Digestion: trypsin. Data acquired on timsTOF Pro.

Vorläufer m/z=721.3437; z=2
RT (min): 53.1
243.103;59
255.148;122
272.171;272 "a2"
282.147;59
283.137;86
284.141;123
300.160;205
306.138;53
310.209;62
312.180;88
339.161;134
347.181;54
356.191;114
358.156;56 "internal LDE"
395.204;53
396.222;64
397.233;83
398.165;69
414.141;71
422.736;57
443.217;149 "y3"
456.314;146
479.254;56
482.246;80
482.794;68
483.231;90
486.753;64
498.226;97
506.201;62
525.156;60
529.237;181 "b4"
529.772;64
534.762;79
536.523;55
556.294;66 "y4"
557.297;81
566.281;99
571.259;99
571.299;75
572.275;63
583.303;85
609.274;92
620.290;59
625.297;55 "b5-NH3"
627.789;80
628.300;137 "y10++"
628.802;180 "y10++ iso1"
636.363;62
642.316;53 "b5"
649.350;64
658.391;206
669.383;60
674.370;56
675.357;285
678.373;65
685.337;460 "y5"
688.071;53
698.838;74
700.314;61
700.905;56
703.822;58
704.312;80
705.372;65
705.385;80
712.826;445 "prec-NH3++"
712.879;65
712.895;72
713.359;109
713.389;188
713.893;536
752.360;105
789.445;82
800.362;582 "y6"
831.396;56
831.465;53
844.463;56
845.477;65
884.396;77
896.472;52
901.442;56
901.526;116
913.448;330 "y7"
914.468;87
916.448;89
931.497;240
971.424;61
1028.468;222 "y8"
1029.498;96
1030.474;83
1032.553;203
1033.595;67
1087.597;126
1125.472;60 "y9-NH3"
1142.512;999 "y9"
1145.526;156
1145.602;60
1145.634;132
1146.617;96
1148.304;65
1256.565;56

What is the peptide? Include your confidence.
1) WLNDLDELMHR [very high, 99%]

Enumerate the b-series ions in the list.
b4 and b5.

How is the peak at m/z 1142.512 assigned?
m/z 1142.512 is y9: the last 9 residues (NDLDELMHR), charge 1+.